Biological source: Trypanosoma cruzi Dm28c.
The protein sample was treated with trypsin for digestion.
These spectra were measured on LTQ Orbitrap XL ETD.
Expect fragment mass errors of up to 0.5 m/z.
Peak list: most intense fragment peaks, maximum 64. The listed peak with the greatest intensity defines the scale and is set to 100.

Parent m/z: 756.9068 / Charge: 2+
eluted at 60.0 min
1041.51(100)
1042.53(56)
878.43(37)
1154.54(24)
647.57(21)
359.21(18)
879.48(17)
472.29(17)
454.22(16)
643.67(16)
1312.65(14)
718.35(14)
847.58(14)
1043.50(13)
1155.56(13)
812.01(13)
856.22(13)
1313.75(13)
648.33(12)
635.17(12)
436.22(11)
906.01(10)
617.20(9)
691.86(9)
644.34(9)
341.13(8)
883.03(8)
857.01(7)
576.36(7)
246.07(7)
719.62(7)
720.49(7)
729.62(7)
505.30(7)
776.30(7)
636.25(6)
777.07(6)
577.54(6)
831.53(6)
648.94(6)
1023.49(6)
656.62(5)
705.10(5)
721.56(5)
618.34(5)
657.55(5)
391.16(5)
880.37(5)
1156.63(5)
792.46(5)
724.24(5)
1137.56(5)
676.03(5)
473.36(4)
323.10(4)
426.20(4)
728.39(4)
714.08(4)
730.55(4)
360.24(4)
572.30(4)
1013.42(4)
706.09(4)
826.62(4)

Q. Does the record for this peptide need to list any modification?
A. No, none.

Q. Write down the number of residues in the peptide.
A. 13 amino acid residues.

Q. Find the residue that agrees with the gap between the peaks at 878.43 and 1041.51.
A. Subtraction gives 163.08, which matches the residue mass of tyrosine (Y) (163.06).

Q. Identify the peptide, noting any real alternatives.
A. SIGTIYENYLLAR, confident

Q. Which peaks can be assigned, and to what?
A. y2 = 246.07 | b4-H2O = 341.13 | y3 or b4 = 359.21 | b5-H2O = 454.22 | b5 or y4 = 472.29 | b6-H2O or y5-H2O = 617.20 | b6 or y5 = 635.17 | y7 = 878.43 | y7 13C = 879.48 | a9 = 1013.42 | y8 = 1041.51 | y8 13C = 1042.53 | y9 or b10 = 1154.54 | y11 = 1312.65 | y11 13C = 1313.75

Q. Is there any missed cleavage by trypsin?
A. Missed sites: 0.

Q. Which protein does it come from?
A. Uncharacterized protein (TCDM_09034, V5BFJ0), residues 108 to 120.

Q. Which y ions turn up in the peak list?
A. y2, y7, y8 and y11.